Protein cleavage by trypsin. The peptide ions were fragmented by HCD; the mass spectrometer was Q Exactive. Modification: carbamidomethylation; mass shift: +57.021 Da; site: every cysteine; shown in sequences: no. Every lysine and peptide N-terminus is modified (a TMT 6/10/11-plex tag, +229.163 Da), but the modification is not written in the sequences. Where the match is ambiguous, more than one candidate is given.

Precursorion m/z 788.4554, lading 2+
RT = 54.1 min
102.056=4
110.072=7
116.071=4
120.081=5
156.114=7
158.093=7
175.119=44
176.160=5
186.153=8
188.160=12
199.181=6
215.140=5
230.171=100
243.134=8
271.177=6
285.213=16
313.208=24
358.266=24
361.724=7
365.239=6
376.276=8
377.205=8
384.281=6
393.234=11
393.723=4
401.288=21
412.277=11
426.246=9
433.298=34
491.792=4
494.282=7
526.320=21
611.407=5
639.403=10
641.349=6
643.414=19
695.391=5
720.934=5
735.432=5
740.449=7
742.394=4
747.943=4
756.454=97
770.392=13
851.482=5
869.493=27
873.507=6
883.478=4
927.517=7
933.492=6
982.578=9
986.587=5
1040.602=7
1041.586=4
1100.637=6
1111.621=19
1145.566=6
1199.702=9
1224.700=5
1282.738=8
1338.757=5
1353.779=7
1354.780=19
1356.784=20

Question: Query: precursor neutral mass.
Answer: A neutral mass of 1574.896 Da follows from (m/z − 1.00728) × 2.

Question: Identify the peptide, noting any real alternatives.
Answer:
#1 M(+15.99)VNLTELELIR (0.99)

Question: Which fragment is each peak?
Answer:
y1: 175.119
y3: 401.288
y5: 643.414
y7: 873.507
y8: 986.587
y9: 1100.637
y10: 1199.702
b1: 377.205
b6: 933.492
y1-NH3: 158.093
y2-NH3: 271.177
y5-H2O(2+): 313.208
b2-CH4SO: 412.277
b3-CH4SO: 526.320
b4-CH4SO: 639.403
b5-CH4SO: 740.449
b6-CH4SO: 869.493
b7-CH4SO: 982.578
b8-CH4SO: 1111.621
b9-CH4SO: 1224.700
p-CH4SO(2+): 756.454
imm. E: 102.056
tag ion: 230.171
Probably mixed in: YTFEIFDGK/2 at m/z 789.44, with y1 376.276, y2 433.298, b2 494.282, b3 641.349, y4 695.391, b4 770.392, b5 883.478, b7 1145.566